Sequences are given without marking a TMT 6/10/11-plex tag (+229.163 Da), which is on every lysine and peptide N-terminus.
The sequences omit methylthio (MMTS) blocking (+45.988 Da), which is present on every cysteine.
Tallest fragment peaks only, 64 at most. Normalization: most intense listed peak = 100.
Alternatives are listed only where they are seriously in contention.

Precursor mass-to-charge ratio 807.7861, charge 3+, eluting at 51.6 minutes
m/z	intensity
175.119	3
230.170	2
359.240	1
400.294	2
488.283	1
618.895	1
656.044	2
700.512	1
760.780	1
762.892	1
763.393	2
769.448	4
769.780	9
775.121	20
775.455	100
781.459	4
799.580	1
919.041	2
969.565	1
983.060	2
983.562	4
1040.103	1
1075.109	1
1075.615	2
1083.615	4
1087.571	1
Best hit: KLVPS[+79.9663]RDQTLQEELAR - strong
Modified residues: phosphorylation on S5; Error: +7.0 ppm; Organism: Mus musculus; Observed mass: 2420.336 Da; Order not shown by the fragments: K1-L2, P4-D7, Q8-E12, L14-A15
Fragment assignments: {"y1 +R": 175.12, "y3 +LA": 359.24, "y4 +E": 488.28, "y9": 1087.57, "b2 +KL": 700.51, "b3 +V": 799.58, "b3++": 400.29, "y13-H3PO4++": 762.89, "b7-H3PO4++": 618.90, "b13-H3PO4++": 983.06, "precursor-H3PO4+++": 775.12, "tag ion": 230.17, "y13-H3PO4++ M+1": 763.39}

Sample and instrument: The sample was obtained from Mus musculus. The sample: strain: C57BL/6J; material: quadriceps muscle; extract: TiO2 phosphopeptide enrichment (acetyl-lysine flow-through); sex: male; mixed groups: young, aged, aged + Corylin, pooled reference. The peptides result from digestion with trypsin. Instrument: Orbitrap Fusion Lumos.